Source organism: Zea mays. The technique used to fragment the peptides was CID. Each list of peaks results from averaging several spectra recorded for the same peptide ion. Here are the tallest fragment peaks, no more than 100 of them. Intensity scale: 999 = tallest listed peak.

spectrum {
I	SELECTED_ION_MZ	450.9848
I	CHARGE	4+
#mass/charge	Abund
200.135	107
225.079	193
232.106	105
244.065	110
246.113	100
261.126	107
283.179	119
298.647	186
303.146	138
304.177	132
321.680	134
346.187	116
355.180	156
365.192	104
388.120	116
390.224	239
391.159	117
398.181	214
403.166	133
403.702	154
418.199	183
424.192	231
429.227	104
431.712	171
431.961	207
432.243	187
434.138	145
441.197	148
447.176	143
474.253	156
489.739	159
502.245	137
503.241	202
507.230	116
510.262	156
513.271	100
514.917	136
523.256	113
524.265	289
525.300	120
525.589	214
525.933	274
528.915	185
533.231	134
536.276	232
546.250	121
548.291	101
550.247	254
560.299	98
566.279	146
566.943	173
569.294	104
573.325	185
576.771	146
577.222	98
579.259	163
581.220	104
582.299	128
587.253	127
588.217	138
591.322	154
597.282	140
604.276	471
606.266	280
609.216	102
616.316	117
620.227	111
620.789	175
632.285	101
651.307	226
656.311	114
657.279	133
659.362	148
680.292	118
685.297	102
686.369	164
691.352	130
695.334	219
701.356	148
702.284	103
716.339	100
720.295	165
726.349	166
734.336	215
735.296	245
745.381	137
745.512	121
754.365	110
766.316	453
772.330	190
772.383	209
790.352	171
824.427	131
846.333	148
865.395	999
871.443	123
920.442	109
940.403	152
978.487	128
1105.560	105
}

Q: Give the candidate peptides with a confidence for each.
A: NIHHLAHLVDTC[+57.0215]KDK, 99%

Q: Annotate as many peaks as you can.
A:
200.135: a2+
365.192: b3+
390.224: y3+
403.702: b7-NH3++
424.192: y7-H2O++
429.227: LVDT internal
474.253: a4+
489.739: y8++
502.245: b4+
533.231: y4-NH3+
550.247: y4+
651.307: y5+
686.369: b6+
766.316: y6+
865.395: y7+
978.487: y8+

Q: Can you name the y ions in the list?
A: y3, y4, y5, y6, y7 and y8.

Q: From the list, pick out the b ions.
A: b3, b4 and b6.